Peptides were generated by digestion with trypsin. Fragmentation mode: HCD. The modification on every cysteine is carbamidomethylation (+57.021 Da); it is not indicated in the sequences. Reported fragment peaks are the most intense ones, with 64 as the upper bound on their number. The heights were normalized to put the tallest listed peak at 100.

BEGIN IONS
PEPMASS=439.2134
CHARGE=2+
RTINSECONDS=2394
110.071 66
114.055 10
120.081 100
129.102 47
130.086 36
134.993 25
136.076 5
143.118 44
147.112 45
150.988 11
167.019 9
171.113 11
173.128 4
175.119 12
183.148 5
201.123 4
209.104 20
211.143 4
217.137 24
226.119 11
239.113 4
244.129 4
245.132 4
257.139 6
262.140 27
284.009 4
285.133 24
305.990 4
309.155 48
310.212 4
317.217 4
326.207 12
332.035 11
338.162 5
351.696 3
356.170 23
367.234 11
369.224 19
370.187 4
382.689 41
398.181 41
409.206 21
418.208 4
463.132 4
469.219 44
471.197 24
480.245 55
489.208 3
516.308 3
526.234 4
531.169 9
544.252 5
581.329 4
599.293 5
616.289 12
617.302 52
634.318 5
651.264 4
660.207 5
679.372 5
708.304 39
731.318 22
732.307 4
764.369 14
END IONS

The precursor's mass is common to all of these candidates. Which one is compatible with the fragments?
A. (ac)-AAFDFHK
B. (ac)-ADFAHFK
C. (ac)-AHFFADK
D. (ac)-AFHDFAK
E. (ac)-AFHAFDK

E, (ac)-AFHAFDK. Count the b and y ions that match: 5 for A, 5 for B, 9 for C, 9 for D and 13 for E.

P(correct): 99%
Fragment ions: 120.081 imm F, 110.071 imm H, 480.245 y4, 617.302 y5, 309.155 y5++, 129.102 y1-H2O, 147.112 y1, 469.219 b4, 398.181 b3, 382.689 y6++, 130.086 y1-NH3, 262.140 y2, 285.133 int(FH), 471.197 int(HAFD), 356.170 int(FHA), 731.318 b6, 409.206 y3, 209.104 int(HA), 764.369 y6, 616.289 b5, 114.055 b1, 257.139 int(FH-CO), 599.293 y5-H2O, 370.187 a3, 244.129 y2-H2O